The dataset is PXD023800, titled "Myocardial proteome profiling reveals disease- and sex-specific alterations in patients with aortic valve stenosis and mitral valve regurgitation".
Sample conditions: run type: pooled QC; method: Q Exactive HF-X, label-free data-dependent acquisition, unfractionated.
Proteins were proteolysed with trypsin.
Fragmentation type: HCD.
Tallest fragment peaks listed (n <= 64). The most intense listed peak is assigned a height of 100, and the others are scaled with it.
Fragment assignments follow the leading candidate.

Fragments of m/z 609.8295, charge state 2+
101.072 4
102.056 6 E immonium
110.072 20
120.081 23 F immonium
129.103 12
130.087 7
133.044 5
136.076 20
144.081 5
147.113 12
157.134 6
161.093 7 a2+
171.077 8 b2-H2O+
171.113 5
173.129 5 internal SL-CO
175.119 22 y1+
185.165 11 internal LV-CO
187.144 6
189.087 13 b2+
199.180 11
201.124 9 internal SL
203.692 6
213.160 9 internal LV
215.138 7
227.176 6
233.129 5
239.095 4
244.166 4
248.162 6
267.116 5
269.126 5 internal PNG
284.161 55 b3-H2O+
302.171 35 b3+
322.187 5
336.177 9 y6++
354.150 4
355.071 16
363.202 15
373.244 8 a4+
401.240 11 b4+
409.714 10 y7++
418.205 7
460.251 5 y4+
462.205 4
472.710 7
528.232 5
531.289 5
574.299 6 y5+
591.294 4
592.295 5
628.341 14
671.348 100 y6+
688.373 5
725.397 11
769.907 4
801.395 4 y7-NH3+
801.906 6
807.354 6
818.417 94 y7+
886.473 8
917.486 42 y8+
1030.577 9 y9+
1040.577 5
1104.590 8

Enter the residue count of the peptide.
It contains 11 residues.

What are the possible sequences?
TSLVFPNGVER
Estimated confidence: confident

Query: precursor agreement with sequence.
Calculated m/z: 609.8275; error: +3.3 ppm.

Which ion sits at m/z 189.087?
That's b2+ at m/z 189.087, in other words the first 2 residues (TS), charge 1+.

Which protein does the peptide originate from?
Titin (TTN, Q8WZ42), residues 32010 to 32020.

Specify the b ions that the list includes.
b2, b3 and b4.